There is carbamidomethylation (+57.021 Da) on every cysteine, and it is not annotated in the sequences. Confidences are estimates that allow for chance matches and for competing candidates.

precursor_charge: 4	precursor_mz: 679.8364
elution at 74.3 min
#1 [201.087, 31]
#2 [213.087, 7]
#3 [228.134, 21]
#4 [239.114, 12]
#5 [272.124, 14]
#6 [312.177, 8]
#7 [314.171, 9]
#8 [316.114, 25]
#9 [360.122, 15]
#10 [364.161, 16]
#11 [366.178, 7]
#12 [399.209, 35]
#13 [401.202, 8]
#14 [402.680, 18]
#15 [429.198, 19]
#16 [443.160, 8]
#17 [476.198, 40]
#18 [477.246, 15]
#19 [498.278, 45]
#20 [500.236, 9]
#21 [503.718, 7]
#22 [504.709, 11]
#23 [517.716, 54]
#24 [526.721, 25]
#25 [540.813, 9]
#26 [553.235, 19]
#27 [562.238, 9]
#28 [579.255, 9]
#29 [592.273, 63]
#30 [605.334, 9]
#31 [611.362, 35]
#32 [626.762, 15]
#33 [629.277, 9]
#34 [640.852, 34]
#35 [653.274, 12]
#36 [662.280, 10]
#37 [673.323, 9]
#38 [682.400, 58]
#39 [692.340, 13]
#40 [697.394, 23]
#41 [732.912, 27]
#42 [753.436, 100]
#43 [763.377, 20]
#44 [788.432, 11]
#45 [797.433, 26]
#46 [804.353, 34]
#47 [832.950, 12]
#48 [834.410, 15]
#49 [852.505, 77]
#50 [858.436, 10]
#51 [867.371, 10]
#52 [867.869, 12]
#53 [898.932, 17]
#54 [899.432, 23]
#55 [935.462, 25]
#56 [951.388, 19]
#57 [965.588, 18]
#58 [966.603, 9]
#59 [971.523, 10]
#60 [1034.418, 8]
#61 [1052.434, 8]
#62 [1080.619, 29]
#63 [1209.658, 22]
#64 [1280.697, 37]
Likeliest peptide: PEHIDPDM[Oxidation]TAEAIAEDIVAAIVSHR
Probability: 99%
Mods: oxidation on M8 | Chemical formula: C116H186N32O41S | Calculated mass: 2715.3174 Da | Precursor mass error: -0.3 ppm | Share of listed intensity explained: 82% | Backbone bonds with an ion: 20 of 24 | Protein's organism: Cupriavidus necator
Ions assigned:
201.087 → AE internal
213.087 → DP internal
272.124 → AEA internal
312.177 → y2
314.171 → EAI internal
316.114 → AED internal
360.122 → PDM[Oxidation] internal
364.161 → b3
366.178 → HID internal
399.209 → y3
402.680 → b7²⁺
429.198 → IAED internal
476.198 → b8²⁺
477.246 → b4
498.278 → y4
517.716 → b9-H2O²⁺
526.721 → b9²⁺
540.813 → y10²⁺
553.235 → b10-H2O²⁺
562.238 → b10²⁺
592.273 → b5
605.334 → y11²⁺
611.362 → y5
626.762 → b11²⁺
640.852 → y12²⁺
653.274 → b12-H2O²⁺
662.280 → b12²⁺
682.400 → y6
697.394 → y13²⁺
732.912 → y14²⁺
753.436 → y7
788.432 → y15-H2O²⁺
797.433 → y15²⁺
804.353 → b7
832.950 → y16²⁺
852.505 → y8
867.371 → b16-H2O²⁺
867.869 → b16-H2O²⁺ iso1
951.388 → b8
965.588 → y9
1034.418 → b9-H2O
1052.434 → b9
1080.619 → y10
1209.658 → y11
1280.697 → y12

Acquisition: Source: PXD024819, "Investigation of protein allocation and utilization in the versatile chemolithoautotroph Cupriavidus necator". The origin of the sample is Cupriavidus necator H16. Conditions of this sample: strain: H16 (DSM 428); genome: GCA_000009285.2; material: whole cells; setting: chemostat steady state; medium: minimal medium, ammonium limitation (fructose carbon source); dilution rate: 0.25 per hour. Digested with trypsin. Spectra from Q Exactive HF, fragmentation method HCD.